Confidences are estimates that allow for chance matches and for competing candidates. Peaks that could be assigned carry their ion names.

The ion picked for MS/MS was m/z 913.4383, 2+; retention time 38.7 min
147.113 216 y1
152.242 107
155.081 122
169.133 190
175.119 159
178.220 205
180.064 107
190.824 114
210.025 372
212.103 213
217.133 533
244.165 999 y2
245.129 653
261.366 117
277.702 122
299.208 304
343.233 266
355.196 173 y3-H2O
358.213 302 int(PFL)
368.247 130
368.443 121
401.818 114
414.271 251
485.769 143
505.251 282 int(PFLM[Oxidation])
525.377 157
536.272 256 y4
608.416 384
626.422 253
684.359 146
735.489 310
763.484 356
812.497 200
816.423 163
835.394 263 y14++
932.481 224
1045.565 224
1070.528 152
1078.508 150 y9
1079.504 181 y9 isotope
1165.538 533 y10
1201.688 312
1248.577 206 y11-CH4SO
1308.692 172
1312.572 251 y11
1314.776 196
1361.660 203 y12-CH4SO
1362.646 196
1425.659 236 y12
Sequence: GVPFLM[Oxidation]SGQEIDYEPK
Conf.: 99%
PTMs: oxidation on M6; Monoisotopic mass: 1824.8604 Da; Error: +0.9 ppm; Share of listed intensity explained: 35%; Backbone bonds with an ion: 8 of 15; Protein's organism: Flavobacterium johnsoniae; Measured neutral mass: 1824.862 Da; Residues whose order the peaks leave open: G1-V2, P3-F4, G8-D12, Y13-E14

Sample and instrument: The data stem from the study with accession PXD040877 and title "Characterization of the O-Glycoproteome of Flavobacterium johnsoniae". Sample origin: Flavobacterium johnsoniae UW101. Sample conditions: strain: UW101; extract: SDS-PAGE gel bands, trypsin digest. Digestion enzyme: trypsin. Spectra from Orbitrap Fusion Lumos.